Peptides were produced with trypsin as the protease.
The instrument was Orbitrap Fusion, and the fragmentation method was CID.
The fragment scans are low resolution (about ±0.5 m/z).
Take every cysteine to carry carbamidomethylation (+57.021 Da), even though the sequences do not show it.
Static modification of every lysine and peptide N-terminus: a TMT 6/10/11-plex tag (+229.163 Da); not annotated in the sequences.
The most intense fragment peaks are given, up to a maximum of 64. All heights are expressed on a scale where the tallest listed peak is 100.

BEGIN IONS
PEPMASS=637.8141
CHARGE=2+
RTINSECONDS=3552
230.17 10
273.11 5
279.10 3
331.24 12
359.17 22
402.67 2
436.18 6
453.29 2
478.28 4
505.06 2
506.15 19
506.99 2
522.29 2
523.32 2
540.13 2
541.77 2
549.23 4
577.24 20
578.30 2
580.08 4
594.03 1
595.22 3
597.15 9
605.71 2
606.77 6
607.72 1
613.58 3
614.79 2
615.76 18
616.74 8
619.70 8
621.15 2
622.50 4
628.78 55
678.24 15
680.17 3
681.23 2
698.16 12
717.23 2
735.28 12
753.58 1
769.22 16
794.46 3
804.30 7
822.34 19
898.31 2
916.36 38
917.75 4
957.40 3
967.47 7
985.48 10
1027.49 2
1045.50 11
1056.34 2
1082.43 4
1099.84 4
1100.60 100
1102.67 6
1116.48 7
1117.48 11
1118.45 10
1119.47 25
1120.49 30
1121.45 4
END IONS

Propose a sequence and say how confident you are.
EFATGSYDR
ID confidence: secure

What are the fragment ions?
[(273.11, "y_2-NH3"), (331.24, "a_1"), (359.17, "b_1"), (436.18, "y_3-NH3"), (478.28, "a_2"), (506.15, "b_2"), (506.99, "b_2 M+1"), (540.13, "y_4"), (549.23, "a_3"), (577.24, "b_3"), (578.30, "b_3 M+1"), (580.08, "y_5-NH3"), (597.15, "y_5"), (628.78, "p-H2O^2"), (678.24, "b_4"), (680.17, "y_6-H2O"), (698.16, "y_6"), (735.28, "b_5"), (769.22, "y_7"), (804.30, "b_6-H2O"), (822.34, "b_6"), (898.31, "y_8-H2O"), (916.36, "y_8"), (957.40, "a_7"), (967.47, "b_7-H2O"), (985.48, "b_7"), (1082.43, "b_8-H2O"), (1100.60, "b_8")]

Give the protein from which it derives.
DDB1- and CUL4-associated factor 13 (PAPYR_241, A0ABQ8V1Q6), residues 446 to 454.

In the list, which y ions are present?
y4, y5, y6, y7 and y8.